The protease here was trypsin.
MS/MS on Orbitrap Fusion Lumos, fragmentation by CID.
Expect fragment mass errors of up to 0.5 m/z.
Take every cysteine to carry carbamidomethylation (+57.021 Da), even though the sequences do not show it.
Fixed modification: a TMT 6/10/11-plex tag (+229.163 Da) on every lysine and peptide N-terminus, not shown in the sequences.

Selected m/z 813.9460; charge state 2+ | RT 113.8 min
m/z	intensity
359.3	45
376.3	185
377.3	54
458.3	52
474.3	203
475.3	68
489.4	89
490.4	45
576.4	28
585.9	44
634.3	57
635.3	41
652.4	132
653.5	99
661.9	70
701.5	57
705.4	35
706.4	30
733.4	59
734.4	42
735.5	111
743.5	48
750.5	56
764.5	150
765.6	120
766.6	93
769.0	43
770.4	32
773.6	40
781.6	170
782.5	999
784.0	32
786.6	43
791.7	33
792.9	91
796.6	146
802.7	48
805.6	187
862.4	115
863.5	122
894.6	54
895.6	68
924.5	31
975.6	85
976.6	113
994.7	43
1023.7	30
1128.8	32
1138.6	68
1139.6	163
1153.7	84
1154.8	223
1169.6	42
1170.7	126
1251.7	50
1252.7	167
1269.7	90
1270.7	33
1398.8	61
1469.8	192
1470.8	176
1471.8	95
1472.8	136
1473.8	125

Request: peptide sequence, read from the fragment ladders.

The precursor ion (m/z 813.9460, charge 2+) has a neutral mass of 1625.877 Da.

The y ions, taken from the C-terminus, build up from water plus a proton (19.018):
y1 376.3: +357.3 = K(+229.16)
y2 489.4: +113.1 = L/I
y3 652.4: +163.0 = Y
y4 765.6: +113.2 = L/I
y5 894.6: +129.0 = E
y7 1153.7: +259.1 = a gap (could be C(+57.02) + V, or M + Q, in either order)
Mass difference, last y ion to MH+: 473.2 = a gap (could be D + E, or F + P, or L/I + M, or M(+15.99) + P, after taking off the terminal +229.16, in either order)

Beginning at a proton (1.007), read the b ions from the N-terminus:
b2 474.3: +473.3 = a gap (could be D + E, or F + P, or L/I + M, or M(+15.99) + P, after taking off the terminal +229.16, in either order)
b3 634.3: +160.0 = C(+57.02)
b4 733.4: +99.1 = V
b5 862.4: +129.0 = E
b6 975.6: +113.2 = L/I
b7 1138.6: +163.0 = Y
End of the b ladder to MH+ - H2O: 470.3 = a gap (could be K(+229.16) + L/I, in either order)

Result: [473.3]CVELYLK, incomplete where a mass is shown. I and L are not distinguished.

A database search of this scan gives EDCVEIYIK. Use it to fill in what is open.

473.3 = [TMT6plex]-ED (calculated 473.232)
Peptide mass: 1625.874 Da (calculated).

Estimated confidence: confident, 99%
Fragment ions: b2 = 474.3, y1 = 376.3, y3 = 652.4, y4 = 765.6, b5 = 862.4, y6-NH3 = 976.6, y2 = 489.4, b6 = 975.6, y7 = 1153.7, b2+i = 475.3, b7 = 1138.6, b4 = 733.4, b3 = 634.3, y1+i = 377.3, y5 = 894.6, a4 = 705.4